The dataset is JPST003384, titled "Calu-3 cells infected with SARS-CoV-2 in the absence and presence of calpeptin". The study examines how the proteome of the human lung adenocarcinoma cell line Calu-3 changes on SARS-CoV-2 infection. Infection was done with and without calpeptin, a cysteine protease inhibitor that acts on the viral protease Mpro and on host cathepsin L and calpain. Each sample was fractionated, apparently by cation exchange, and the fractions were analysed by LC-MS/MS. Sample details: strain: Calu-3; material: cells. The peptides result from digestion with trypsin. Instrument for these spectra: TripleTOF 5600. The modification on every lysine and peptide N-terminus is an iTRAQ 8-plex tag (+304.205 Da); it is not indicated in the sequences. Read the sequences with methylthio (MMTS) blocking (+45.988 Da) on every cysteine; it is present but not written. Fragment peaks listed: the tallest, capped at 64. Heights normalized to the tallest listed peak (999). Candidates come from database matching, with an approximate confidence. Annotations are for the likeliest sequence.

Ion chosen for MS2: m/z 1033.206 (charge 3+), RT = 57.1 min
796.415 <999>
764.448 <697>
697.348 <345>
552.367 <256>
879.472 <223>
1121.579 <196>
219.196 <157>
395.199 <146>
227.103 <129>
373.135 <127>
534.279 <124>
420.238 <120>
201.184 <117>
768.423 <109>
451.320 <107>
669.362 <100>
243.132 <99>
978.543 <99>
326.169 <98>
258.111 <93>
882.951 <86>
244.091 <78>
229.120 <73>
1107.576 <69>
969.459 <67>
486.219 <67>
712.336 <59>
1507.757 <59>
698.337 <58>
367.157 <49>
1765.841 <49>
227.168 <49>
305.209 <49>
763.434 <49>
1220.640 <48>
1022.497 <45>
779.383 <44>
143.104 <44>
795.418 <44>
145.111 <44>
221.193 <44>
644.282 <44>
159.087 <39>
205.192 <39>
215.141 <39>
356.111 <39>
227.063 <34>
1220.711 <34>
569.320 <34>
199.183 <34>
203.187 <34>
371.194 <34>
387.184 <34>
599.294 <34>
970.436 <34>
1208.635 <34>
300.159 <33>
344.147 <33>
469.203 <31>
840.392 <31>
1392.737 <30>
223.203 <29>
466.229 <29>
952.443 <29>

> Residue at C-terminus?
Lysine, K.

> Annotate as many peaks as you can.
451.320 is y_1, 552.367 is y_2, 764.448 is y_4, 879.472 is y_5, 978.543 is y_6, 1107.576 is y_7, 420.238 is b_1, 534.279 is b_2, 697.348 is b_3, 796.415 is b_4, 1022.497 is b_6, 1121.579 is b_7, 1392.737 is b_10, 1507.757 is b_11, 779.383 is b_4-NH3, 768.423 is a_4, 215.141 is internal EI-CO, 227.103 is internal PE, 229.120 is internal EV, 243.132 is internal EI, 244.091 is internal DQ, 258.111 is internal QE, 326.169 is internal VPE, 344.147 is internal EVD, 371.194 is internal QEI, 373.135 is internal DQE, 486.219 is internal LDQE

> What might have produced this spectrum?
DNYVPEVSALDQEIIEVDPDTK (99%)

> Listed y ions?
y1, y2, y4, y5, y6 and y7.

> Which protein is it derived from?
Small ribosomal subunit protein eS17 (RPS17, P08708), residues 82 to 103.

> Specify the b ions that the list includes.
b1, b2, b3, b4, b6, b7, b10 and b11.